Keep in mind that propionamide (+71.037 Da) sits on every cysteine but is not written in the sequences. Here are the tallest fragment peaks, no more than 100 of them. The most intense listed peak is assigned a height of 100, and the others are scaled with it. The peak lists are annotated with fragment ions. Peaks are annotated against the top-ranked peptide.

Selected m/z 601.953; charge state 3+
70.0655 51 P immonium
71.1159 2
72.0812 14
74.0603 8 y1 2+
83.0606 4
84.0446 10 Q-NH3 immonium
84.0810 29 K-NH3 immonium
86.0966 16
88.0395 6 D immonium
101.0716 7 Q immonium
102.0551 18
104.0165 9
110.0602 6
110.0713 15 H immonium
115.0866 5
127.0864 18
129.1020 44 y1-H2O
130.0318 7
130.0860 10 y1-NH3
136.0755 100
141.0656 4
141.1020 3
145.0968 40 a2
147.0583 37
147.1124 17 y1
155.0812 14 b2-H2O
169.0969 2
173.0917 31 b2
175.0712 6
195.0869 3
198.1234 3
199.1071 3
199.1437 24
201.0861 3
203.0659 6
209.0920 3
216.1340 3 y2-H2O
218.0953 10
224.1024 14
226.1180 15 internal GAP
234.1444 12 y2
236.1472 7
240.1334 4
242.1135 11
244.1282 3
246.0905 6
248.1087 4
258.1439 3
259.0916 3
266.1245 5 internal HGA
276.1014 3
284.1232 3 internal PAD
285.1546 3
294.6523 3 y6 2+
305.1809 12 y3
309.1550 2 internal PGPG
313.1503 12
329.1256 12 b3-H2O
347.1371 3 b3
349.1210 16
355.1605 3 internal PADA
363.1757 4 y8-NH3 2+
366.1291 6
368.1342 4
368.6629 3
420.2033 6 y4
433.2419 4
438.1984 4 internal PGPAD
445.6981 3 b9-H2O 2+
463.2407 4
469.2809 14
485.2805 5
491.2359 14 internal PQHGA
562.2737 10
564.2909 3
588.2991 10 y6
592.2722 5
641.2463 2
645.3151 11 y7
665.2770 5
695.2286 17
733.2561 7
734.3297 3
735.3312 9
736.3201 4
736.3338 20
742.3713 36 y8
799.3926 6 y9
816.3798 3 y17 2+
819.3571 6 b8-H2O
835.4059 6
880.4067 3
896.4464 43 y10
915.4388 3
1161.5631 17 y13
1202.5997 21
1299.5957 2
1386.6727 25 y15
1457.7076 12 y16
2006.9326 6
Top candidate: ATCAPQHGAPGPGPADASK, almost certain
Mods: only the fixed ones
Monoisotopic mass: 1802.8370 Da
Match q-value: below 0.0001
Species: Homo sapiens
Residues the ladder does not order: A1-T2, P5-Q6, H7-A9, P14-A15

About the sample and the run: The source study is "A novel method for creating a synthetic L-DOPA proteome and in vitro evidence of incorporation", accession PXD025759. Sample origin: Homo sapiens. Sample details: strain: SH-SY5Y; material: cell lysate tryptic digest (pooled, untreated cells); treatment: none (unconverted control digest); dose: none. Digestion: trypsin. Measured on Q Exactive.